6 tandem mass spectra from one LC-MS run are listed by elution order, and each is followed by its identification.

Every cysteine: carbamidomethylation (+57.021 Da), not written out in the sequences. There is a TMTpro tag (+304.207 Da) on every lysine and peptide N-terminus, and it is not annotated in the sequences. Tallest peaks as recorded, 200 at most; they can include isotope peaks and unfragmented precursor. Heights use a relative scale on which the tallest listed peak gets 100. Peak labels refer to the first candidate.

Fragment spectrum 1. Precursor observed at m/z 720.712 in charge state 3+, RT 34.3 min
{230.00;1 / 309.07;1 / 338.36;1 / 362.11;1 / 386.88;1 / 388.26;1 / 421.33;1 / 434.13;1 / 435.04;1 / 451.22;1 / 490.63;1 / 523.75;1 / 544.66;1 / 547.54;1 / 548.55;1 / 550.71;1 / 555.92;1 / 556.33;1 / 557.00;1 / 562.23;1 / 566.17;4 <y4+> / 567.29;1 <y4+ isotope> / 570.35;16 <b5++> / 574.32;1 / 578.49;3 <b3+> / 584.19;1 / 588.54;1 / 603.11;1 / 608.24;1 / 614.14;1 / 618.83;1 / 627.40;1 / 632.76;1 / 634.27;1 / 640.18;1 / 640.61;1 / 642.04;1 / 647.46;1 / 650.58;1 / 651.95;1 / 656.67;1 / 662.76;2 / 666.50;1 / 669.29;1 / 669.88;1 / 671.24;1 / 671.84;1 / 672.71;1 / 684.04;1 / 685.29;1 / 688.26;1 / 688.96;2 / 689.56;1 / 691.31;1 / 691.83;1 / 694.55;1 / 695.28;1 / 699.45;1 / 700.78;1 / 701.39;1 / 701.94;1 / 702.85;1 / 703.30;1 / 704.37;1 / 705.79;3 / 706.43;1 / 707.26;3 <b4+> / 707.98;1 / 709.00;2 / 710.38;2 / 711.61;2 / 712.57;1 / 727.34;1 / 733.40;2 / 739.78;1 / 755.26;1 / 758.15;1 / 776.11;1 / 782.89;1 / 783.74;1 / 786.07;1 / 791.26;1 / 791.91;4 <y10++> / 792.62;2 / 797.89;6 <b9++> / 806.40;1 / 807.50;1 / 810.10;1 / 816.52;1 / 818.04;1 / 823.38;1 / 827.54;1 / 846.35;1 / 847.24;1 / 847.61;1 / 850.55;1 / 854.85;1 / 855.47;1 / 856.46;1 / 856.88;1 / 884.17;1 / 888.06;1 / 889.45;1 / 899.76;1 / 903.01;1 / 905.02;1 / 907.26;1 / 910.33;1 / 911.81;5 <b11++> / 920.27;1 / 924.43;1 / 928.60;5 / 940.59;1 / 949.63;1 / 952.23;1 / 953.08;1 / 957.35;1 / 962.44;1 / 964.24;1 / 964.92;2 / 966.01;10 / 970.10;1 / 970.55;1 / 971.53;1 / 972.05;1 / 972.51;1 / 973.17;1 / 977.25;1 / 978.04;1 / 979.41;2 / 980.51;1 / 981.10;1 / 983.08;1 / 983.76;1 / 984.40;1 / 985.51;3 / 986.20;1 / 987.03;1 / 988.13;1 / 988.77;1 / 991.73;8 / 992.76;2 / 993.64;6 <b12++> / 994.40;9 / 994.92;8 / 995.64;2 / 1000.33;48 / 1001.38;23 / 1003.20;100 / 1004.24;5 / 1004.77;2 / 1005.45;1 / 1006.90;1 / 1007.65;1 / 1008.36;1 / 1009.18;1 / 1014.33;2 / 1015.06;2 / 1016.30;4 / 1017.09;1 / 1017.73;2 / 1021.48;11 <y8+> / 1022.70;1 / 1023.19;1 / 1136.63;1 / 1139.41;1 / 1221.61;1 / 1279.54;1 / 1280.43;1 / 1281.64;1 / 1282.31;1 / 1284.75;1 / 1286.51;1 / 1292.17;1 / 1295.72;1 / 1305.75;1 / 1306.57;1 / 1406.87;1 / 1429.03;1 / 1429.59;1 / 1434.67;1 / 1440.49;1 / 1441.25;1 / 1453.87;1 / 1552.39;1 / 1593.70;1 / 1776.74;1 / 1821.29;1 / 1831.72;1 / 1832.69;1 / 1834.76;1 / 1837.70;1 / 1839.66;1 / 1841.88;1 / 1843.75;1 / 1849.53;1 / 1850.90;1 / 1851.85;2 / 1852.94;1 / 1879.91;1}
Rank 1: GSEEKPTQENNYR [almost certain, 99%]
Elemental formula: C79[13C]14H148N22[15N]4O32; Backbone bonds with an ion: 6 of 12; Source protein: Sodium-dependent phosphate transporter 2 (Slc20a2, Q80UP8); Residues: 366-378

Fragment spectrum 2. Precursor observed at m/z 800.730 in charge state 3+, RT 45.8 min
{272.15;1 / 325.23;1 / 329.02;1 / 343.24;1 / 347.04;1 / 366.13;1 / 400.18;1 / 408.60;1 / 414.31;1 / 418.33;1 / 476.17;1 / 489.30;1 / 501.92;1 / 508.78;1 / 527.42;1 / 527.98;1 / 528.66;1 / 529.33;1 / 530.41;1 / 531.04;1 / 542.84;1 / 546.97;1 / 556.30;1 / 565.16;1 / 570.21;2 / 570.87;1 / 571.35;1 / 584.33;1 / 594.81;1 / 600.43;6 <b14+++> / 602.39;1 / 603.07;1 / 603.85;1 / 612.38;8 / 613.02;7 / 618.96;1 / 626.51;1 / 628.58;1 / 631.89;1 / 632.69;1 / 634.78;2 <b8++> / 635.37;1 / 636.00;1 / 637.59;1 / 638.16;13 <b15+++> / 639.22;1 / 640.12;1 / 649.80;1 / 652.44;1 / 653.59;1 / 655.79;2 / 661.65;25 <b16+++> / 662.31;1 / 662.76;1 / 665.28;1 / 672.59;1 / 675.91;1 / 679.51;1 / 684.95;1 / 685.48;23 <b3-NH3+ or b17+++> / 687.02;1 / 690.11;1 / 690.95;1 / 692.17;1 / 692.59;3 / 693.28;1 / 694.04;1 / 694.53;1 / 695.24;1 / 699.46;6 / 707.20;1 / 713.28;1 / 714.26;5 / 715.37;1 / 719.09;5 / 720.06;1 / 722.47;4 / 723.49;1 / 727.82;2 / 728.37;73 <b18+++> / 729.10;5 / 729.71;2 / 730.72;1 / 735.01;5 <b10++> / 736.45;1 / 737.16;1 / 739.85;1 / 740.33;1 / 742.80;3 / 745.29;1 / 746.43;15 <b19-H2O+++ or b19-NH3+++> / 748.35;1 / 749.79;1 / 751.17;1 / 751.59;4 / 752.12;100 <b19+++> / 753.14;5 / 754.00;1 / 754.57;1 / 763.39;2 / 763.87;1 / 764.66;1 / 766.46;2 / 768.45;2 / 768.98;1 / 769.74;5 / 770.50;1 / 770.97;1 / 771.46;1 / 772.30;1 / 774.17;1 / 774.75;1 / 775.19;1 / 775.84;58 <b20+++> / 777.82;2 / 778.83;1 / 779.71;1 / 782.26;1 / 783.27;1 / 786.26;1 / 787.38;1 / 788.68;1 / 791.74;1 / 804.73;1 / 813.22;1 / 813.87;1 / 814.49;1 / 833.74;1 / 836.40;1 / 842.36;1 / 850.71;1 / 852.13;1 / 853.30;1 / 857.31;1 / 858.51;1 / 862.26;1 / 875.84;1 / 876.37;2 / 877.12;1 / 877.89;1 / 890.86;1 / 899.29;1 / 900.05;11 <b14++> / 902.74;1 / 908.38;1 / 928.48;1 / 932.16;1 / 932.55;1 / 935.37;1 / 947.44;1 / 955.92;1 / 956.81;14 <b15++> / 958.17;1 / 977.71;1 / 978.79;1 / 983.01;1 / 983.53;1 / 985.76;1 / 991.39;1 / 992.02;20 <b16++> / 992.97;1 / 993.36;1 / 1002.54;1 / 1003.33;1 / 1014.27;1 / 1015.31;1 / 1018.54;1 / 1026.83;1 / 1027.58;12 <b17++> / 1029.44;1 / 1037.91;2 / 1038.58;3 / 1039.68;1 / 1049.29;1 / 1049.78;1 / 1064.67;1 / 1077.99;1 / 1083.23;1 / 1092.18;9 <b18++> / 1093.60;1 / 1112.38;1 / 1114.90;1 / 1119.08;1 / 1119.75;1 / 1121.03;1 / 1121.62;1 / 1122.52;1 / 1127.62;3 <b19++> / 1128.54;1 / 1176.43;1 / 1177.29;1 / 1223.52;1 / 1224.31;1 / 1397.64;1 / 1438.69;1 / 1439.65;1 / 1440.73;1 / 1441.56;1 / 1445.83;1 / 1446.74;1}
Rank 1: RLQNGEHEEAGTGDLAAEAAG [almost certain, 99%]
Elemental formula: C92[13C]7H159N29[15N]2O38; Backbone bonds with an ion: 9 of 20; Source protein: Guanylyl cyclase-activating protein 1 (Guca1a, P43081); Residues: 182-202

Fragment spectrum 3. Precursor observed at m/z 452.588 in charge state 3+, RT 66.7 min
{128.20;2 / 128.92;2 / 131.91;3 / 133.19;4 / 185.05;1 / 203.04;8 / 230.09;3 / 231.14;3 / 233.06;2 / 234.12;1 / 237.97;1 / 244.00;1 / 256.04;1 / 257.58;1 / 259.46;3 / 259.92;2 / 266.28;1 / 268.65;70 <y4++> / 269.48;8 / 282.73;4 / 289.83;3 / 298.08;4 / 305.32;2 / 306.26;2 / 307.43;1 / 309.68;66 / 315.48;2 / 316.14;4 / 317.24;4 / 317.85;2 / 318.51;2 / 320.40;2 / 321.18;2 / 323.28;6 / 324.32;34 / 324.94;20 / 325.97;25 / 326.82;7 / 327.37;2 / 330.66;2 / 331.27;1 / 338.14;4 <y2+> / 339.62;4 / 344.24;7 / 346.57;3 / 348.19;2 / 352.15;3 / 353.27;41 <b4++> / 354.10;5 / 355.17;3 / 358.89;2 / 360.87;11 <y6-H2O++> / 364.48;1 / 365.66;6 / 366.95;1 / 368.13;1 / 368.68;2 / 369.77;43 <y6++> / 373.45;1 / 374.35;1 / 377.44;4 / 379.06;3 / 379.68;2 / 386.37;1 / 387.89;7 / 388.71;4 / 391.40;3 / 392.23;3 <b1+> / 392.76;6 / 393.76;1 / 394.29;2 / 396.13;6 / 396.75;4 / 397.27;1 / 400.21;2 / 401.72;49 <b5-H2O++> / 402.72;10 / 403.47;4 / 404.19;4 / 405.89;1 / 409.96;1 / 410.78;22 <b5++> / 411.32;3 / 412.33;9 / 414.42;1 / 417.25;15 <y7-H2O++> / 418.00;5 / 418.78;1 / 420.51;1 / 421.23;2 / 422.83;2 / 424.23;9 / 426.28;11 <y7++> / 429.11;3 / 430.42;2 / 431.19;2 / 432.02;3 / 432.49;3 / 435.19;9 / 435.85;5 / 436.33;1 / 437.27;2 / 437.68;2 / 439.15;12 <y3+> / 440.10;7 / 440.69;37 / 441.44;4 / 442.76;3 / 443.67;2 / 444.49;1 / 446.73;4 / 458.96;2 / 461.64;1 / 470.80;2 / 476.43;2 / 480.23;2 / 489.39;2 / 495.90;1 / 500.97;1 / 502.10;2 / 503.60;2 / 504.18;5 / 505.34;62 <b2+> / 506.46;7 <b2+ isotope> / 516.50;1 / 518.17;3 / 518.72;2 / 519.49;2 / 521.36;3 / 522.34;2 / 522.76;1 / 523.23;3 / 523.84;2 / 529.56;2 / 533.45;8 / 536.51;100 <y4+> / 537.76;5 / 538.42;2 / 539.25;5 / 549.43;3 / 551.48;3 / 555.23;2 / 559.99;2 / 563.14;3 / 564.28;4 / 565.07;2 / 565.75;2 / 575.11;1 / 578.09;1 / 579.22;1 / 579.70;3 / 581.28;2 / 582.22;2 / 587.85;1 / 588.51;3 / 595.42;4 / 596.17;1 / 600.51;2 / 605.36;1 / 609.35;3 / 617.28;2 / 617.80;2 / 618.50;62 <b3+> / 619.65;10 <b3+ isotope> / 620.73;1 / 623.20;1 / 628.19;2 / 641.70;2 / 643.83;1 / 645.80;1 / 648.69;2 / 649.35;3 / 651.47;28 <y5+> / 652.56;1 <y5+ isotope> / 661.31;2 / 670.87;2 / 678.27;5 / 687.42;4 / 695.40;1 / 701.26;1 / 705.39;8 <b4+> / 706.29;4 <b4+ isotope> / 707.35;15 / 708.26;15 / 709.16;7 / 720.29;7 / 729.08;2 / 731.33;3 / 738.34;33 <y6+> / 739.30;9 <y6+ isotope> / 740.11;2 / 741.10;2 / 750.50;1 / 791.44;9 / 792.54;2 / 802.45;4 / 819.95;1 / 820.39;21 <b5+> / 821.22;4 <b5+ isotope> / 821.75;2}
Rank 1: SLLSDPTYR [almost certain, 99%]
Elemental formula: C54[13C]7H99N13[15N]2O19; Backbone bonds with an ion: 7 of 8; Source protein: Stress-induced-phosphoprotein 1 (Stip1, Q60864); Residues: 145-153

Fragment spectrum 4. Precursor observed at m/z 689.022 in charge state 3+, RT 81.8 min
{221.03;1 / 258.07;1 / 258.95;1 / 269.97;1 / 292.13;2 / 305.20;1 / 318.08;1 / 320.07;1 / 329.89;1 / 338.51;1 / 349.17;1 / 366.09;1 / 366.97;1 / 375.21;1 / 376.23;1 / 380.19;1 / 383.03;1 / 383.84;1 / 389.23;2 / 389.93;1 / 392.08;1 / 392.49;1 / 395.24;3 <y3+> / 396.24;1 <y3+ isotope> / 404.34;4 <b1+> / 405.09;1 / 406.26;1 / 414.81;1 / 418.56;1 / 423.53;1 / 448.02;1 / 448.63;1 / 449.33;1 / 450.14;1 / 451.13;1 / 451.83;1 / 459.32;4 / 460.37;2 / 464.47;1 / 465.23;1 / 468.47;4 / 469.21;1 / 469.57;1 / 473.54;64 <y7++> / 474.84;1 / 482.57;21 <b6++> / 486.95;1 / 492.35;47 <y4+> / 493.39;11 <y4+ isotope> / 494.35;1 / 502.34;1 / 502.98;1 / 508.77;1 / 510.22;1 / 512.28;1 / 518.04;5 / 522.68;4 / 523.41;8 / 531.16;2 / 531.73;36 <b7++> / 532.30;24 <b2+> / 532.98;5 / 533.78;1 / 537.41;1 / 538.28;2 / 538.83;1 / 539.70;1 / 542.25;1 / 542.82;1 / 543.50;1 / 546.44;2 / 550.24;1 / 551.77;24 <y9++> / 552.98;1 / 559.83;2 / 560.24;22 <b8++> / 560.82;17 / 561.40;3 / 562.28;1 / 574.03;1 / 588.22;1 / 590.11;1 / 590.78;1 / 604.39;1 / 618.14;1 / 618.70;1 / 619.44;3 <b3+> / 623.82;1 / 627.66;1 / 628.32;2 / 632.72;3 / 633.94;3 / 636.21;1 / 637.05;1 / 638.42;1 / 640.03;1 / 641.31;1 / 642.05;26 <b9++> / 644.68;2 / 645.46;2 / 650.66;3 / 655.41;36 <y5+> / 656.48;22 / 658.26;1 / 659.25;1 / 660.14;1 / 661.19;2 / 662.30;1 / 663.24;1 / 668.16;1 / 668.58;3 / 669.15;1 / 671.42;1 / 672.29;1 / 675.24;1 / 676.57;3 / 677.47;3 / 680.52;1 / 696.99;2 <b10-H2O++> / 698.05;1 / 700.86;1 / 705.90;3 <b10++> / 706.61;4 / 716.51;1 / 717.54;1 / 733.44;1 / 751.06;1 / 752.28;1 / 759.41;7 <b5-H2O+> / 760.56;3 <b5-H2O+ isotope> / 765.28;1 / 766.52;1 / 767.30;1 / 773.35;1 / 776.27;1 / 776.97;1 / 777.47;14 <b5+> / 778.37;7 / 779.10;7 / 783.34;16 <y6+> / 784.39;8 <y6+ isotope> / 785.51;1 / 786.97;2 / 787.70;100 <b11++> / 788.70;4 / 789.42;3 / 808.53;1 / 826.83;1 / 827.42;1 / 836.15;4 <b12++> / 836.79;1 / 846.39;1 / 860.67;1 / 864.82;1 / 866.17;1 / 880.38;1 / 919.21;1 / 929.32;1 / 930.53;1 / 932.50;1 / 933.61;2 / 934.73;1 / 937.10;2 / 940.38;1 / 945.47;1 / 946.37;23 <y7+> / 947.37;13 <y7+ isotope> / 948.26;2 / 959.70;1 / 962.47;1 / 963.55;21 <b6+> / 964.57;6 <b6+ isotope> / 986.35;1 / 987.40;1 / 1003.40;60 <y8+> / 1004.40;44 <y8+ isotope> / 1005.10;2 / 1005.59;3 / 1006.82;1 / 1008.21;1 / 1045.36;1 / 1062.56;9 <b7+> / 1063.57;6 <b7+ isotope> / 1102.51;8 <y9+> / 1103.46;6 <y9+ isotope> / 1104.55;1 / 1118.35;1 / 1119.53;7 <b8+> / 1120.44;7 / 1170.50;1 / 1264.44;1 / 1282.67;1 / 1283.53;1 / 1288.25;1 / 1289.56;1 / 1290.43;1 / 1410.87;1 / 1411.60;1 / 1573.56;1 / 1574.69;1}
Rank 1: VQSGTWVGYQYPGYR [almost certain, 99%]
Elemental formula: C90[13C]7H138N22[15N]2O26; Backbone bonds with an ion: 11 of 14; Source protein: Beta-crystallin B2 (Crybb2, P62696); Residues: 146-160

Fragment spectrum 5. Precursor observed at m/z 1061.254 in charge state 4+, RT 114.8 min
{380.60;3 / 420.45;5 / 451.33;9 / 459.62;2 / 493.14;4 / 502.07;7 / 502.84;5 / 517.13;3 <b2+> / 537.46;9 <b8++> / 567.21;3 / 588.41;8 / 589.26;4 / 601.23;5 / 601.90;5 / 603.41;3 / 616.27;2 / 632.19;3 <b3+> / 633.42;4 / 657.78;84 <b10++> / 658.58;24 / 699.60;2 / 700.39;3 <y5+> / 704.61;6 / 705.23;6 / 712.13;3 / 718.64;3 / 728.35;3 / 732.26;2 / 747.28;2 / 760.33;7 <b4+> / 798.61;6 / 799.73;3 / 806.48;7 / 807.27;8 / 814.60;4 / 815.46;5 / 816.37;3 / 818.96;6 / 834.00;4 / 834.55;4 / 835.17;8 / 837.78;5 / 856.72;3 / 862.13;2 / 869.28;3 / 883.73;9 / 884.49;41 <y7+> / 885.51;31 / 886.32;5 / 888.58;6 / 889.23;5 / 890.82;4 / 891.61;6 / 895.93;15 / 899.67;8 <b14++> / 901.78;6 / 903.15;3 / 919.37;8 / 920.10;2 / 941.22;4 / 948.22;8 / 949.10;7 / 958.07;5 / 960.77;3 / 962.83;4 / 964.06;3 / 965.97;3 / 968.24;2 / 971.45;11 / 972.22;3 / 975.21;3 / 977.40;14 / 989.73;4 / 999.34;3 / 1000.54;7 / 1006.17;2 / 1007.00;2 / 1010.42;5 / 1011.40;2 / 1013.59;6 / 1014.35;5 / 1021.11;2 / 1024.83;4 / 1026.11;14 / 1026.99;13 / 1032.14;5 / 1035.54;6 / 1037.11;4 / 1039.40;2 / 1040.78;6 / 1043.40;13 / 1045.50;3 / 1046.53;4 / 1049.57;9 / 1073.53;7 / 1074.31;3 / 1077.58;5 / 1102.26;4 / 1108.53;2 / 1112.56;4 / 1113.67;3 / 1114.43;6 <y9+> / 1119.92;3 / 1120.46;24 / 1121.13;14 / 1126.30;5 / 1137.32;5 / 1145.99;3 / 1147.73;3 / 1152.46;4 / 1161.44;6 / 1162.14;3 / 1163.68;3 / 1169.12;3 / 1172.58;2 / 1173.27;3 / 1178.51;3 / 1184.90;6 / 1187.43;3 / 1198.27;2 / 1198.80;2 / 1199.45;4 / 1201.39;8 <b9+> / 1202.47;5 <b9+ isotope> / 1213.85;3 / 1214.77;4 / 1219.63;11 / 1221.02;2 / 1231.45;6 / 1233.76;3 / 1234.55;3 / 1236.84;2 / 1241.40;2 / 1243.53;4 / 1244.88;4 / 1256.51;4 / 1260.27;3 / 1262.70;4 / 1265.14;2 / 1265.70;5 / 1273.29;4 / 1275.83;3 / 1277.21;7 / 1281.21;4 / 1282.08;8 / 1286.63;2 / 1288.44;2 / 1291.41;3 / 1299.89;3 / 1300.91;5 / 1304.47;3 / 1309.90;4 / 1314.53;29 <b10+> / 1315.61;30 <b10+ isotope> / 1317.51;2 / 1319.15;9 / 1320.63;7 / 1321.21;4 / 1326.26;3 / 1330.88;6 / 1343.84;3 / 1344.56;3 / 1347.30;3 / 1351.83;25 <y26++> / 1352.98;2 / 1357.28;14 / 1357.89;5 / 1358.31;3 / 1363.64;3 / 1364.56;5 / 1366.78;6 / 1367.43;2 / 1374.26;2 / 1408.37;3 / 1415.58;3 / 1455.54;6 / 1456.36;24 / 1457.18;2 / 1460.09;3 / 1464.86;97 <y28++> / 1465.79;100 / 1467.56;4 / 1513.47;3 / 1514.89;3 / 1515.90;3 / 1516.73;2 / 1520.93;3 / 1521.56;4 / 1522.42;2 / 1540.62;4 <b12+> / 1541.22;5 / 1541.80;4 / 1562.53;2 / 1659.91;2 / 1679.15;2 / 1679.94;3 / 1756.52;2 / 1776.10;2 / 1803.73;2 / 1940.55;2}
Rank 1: DPDQQGGAQIPEPCGTGDPGSAEASGTQDTEPSLWLLR [highly likely, 90%]
Elemental formula: C172[13C]7H278N48[15N]2O67S; Backbone bonds with an ion: 11 of 37; Source protein: Cyclic nucleotide gated channel beta 1 (Cngb1, A0A1D5RLJ2); Residues: 164-201

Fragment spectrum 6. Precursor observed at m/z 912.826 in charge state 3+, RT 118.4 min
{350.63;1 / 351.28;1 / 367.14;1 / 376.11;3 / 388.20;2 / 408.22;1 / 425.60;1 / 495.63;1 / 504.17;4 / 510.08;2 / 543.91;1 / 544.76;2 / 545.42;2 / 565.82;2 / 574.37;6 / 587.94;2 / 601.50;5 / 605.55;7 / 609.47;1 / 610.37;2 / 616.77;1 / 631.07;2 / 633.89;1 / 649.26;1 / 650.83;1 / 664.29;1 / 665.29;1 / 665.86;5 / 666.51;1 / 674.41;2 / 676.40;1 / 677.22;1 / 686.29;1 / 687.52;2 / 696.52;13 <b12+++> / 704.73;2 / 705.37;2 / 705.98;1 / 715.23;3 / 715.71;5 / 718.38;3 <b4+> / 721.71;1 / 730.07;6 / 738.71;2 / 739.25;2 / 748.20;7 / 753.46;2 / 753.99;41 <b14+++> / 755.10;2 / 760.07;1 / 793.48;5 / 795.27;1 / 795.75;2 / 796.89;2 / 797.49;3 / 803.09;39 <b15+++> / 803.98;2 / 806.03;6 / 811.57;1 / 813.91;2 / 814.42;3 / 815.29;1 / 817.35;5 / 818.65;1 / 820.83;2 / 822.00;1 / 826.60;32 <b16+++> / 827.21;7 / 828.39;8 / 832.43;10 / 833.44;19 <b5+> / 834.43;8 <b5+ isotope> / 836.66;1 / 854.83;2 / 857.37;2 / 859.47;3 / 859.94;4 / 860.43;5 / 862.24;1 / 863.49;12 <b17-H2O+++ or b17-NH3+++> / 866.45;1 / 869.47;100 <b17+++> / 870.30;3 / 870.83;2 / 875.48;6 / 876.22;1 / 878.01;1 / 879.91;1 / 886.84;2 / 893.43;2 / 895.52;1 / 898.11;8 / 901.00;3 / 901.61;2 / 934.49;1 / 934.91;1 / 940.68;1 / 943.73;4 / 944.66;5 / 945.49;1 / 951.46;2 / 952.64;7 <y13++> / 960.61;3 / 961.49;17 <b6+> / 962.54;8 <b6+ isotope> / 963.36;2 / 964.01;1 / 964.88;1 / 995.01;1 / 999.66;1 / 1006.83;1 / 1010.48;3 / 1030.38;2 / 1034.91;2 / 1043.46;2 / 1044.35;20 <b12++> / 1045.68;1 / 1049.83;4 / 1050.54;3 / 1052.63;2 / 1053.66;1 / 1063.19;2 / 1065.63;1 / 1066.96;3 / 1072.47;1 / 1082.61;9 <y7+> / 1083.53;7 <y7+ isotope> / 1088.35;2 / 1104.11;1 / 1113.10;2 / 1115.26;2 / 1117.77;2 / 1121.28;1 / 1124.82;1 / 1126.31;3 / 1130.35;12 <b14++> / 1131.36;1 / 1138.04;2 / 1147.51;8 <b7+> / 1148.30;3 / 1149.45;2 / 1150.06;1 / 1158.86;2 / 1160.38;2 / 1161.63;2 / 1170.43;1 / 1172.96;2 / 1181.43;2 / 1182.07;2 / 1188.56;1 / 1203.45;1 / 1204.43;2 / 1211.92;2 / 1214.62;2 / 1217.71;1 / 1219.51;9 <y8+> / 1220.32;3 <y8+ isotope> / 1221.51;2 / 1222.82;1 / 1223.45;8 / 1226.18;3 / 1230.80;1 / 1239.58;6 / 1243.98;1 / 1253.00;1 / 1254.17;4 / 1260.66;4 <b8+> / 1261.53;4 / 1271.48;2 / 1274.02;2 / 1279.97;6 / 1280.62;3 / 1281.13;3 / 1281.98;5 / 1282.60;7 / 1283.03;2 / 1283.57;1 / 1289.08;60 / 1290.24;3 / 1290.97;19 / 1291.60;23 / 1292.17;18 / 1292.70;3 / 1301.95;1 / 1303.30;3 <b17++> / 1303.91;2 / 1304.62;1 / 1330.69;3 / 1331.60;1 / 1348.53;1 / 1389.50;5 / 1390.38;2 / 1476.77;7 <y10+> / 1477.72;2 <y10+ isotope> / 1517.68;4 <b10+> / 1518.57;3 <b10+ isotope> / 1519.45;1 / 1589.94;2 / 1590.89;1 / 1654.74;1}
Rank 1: AQTLDQWLEQHKGDFAQL [almost certain, 99%]
Elemental formula: C111[13C]14H192N28[15N]4O36; Backbone bonds with an ion: 12 of 17; Source protein: NmrA-like family domain-containing protein 1 (Nmral1, Q8K2T1); Residues: 292-309

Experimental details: The sample material stems from Mus musculus. Conditions of this sample: material: retina; mixed conditions: nine mouse strains at 4, 12 and 18 months, both sexes, plus pooled carrier channel. The proteins were cleaved with trypsin. Fragment spectra were generated by CID and measured on Orbitrap Eclipse. MS2 resolution: low (0.5 m/z tolerance).